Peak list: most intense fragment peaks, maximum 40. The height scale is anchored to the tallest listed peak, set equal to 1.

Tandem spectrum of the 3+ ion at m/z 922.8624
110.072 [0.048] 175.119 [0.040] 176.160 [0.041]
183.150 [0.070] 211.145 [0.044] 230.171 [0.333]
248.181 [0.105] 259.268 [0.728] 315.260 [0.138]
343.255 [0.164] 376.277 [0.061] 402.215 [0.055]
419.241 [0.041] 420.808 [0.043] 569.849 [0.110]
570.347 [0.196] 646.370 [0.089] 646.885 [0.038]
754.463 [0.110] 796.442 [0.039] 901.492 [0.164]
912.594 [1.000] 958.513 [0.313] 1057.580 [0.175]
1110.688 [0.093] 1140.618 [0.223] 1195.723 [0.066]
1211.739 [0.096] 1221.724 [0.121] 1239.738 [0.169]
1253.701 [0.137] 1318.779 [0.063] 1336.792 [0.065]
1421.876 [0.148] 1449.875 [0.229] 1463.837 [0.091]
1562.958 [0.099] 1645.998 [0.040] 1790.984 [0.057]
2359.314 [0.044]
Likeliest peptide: (tmt)-LPK(tmt)DPETPIIM(ox)VGPGTGVAPFR, probability 99%
PTMs: a TMT 6/10/11-plex tag on the N-terminus, a TMT 6/10/11-plex tag on K3 and oxidation on M11; Molecular formula: C121[13C]8H210N28[15N]2O34S; Calculated mass: 2765.5556 Da; Explained intensity: 77%; Bonds covered: 13 of 21; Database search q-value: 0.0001
What each peak is:
110.072 [0.048] [none] 175.119 [0.040] [y1] 176.160 [0.041] [none]
183.150 [0.070] [internal PI-CO] 211.145 [0.044] [internal PI] 230.171 [0.333] [tag ion]
248.181 [0.105] [none] 259.268 [0.728] [none] 315.260 [0.138] [a1]
343.255 [0.164] [b1] 376.277 [0.061] [none] 402.215 [0.055] [y3-NH3]
419.241 [0.041] [y3] 420.808 [0.043] [none] 569.849 [0.110] [b6^2]
570.347 [0.196] [internal PK(tmt)D] 646.370 [0.089] [y6] 646.885 [0.038] [none]
754.463 [0.110] [none] 796.442 [0.039] [internal PK(tmt)DPE] 901.492 [0.164] [y9]
912.594 [1.000] [b4] 958.513 [0.313] [y10] 1057.580 [0.175] [y11]
1110.688 [0.093] [none] 1140.618 [0.223] [y12-CH4SO] 1195.723 [0.066] [none]
1211.739 [0.096] [a7] 1221.724 [0.121] [b7-H2O] 1239.738 [0.169] [b7]
1253.701 [0.137] [y13-CH4SO] 1318.779 [0.063] [b8-H2O] 1336.792 [0.065] [b8]
1421.876 [0.148] [a9] 1449.875 [0.229] [b9] 1463.837 [0.091] [y15-CH4SO]
1562.958 [0.099] [b10] 1645.998 [0.040] [b11-CH4SO] 1790.984 [0.057] [y18-CH4SO]
2359.314 [0.044] [none]

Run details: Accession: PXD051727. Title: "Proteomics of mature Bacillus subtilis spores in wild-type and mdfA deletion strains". The sample originates from Bacillus subtilis PY79. Proteins were proteolysed with trypsin. Instrument of acquisition: Orbitrap Fusion.